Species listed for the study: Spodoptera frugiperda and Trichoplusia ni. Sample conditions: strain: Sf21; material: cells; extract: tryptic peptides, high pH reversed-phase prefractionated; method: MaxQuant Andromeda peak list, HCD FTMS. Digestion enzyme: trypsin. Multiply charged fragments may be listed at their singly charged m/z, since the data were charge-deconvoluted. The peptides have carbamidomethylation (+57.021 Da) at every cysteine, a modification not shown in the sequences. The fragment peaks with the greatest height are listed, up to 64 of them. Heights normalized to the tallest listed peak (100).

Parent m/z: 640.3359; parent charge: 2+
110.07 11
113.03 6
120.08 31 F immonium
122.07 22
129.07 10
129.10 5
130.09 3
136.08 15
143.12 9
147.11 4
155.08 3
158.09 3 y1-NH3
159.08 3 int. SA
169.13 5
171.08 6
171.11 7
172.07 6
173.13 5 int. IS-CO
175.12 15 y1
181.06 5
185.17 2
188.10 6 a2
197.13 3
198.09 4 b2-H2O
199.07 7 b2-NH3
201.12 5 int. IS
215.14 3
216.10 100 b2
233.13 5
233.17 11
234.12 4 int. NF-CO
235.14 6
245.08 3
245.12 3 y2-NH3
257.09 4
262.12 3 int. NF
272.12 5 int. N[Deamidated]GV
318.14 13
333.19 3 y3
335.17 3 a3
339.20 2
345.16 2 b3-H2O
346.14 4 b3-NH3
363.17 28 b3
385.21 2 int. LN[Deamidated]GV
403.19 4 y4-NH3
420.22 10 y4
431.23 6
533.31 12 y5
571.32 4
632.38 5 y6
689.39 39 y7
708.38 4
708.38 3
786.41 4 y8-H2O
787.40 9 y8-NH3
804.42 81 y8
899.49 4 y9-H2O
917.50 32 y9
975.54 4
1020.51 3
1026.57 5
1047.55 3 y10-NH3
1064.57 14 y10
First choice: TNFLN[Deamidated]GVISASR [0.99]
Formula: C55H90N16O19
Calculated mass: 1278.6568 Da
Cleavages seen: 9 of 11
Protein match: Transcription elongation factor (LOC118273714, A0A2H1WPL0)
Protein positions: 198-209
Taxon: Spodoptera frugiperda
Neutral mass: 1278.657 Da